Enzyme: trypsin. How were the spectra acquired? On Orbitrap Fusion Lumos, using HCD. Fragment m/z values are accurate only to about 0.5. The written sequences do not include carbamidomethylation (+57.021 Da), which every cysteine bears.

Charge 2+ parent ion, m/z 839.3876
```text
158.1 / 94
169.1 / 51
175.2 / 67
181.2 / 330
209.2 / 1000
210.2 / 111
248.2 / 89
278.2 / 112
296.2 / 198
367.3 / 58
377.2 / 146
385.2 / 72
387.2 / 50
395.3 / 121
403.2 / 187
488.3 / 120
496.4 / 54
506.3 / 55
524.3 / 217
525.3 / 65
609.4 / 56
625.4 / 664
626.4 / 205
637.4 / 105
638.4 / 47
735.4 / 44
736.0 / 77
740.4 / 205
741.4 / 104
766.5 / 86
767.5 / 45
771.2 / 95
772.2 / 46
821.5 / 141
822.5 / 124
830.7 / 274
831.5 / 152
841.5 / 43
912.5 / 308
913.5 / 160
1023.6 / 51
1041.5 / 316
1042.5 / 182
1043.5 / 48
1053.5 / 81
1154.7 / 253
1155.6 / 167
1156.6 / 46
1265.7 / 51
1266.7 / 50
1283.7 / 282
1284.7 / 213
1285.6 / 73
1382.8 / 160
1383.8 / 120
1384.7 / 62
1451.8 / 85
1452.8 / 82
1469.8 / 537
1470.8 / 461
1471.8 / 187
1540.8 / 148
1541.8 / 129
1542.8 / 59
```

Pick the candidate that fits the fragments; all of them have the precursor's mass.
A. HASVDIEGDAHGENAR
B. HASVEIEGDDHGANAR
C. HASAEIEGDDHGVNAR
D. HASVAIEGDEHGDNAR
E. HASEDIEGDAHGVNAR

B
Matched b and y ions by option: 10 for A, 20 for B, 11 for C, 11 for D and 8 for E.

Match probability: 99%
Peak identities: {"y1-NH3": 158.1, "y1": 175.2, "a2": 181.2, "b2": 209.2, "b3-H2O": 278.2, "b3": 296.2, "a4": 367.3, "b4-H2O": 377.2, "b4": 395.3, "y5": 488.3, "a5": 496.4, "b5-H2O": 506.3, "b5": 524.3, "b5 iso1": 525.3, "a6": 609.4, "y6": 625.4, "y6 iso1": 626.4, "b6": 637.4, "b6 iso1": 638.4, "y14 2+": 735.4, "y7": 740.4, "y7 iso1": 741.4, "b7": 766.5, "b7 iso1": 767.5, "y15 2+": 771.2, "p-H2O 2+": 830.7, "y9": 912.5, "y9 iso1": 913.5, "y10-H2O": 1023.6, "y10": 1041.5, "y10 iso1": 1042.5, "b10": 1053.5, "y11": 1154.7, "y11 iso1": 1155.6, "y12-H2O": 1265.7, "y12": 1283.7, "y12 iso1": 1284.7, "y13": 1382.8, "y13 iso1": 1383.8, "y14-H2O": 1451.8, "y14": 1469.8, "y14 iso1": 1470.8, "y15": 1540.8, "y15 iso1": 1541.8}